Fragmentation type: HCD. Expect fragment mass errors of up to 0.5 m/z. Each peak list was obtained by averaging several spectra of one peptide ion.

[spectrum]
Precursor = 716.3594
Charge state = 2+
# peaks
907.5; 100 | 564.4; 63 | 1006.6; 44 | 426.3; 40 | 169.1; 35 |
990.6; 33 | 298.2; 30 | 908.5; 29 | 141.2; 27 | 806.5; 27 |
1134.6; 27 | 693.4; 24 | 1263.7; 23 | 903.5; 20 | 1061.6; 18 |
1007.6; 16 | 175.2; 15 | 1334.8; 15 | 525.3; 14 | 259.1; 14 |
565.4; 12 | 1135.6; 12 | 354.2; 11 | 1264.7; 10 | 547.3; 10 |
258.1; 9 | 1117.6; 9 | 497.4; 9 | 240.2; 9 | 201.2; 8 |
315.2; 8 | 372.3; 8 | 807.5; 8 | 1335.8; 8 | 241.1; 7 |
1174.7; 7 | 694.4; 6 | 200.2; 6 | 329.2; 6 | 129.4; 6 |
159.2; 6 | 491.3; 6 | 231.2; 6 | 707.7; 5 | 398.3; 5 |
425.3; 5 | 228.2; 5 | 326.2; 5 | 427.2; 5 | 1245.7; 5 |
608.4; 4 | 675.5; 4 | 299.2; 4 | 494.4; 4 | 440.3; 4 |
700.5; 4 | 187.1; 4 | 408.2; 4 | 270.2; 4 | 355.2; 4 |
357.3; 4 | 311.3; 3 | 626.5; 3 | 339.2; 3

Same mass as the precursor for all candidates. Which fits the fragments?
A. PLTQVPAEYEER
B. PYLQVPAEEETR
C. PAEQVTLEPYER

The answer is C, PAEQVTLEPYER.

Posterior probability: 99%
Marked peaks: 141.2 = a2, 169.1 = b2, 175.2 = y1, 270.2 = a3, 298.2 = b3, 398.3 = a4, 408.2 = b4-18, 426.3 = b4, 427.2 = b4 M+1, 497.4 = a5, 525.3 = b5, 547.3 = y4-17, 564.4 = y4, 565.4 = y4 M+1, 608.4 = b6-18, 626.5 = b6, 675.5 = y5-18, 693.4 = y5, 694.4 = y5 M+1, 707.7 = prec-18(2+), 806.5 = y6, 807.5 = y6 M+1, 907.5 = y7, 908.5 = y7 M+1, 1006.6 = y8, 1007.6 = y8 M+1, 1117.6 = y9-17, 1134.6 = y9, 1135.6 = y9 M+1, 1245.7 = y10-18, 1263.7 = y10, 1264.7 = y10 M+1, 1334.8 = y11, 1335.8 = y11 M+1